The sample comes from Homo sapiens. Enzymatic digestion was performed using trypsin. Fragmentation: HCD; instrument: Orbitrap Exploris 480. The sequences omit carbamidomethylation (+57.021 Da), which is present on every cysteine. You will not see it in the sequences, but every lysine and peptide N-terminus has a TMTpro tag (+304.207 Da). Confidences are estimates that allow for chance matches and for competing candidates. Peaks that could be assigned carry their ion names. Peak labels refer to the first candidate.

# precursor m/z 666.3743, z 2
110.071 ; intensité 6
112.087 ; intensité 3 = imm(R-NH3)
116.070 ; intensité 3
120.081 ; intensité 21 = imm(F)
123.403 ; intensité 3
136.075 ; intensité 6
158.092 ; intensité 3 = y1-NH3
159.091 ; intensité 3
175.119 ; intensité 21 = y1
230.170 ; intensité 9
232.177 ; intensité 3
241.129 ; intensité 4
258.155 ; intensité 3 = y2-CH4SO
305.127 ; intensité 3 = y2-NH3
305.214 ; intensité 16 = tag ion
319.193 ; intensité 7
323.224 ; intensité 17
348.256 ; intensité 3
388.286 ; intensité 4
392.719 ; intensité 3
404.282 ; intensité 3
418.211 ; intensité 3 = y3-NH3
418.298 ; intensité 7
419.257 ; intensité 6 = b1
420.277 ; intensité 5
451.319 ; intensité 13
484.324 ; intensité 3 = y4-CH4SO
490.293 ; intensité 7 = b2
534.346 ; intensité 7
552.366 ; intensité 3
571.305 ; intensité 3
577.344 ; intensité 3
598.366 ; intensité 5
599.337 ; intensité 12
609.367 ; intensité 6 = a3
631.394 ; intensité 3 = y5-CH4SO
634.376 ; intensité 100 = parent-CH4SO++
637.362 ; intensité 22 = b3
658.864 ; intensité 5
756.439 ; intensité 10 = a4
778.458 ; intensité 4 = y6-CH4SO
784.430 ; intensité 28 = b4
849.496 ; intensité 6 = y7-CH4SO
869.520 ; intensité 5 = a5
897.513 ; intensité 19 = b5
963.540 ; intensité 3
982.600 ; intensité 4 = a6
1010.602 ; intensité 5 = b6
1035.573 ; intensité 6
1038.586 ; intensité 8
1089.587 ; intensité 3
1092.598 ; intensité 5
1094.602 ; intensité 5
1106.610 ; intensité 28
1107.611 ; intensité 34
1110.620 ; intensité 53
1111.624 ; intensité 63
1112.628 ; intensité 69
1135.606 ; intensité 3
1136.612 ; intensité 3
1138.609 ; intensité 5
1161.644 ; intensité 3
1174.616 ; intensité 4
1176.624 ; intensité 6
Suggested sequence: NAFFLLM[Oxidation]R
How sure: 99%
Other candidates: -
Modified residues: oxidation on M7 | Formula: C56[13C]7H99N13[15N]2O14S | Backbone bonds with an ion: 7 of 7 | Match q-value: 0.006 | Species: Homo sapiens | Observed mass: 1330.734 Da | Residues the ladder does not order: none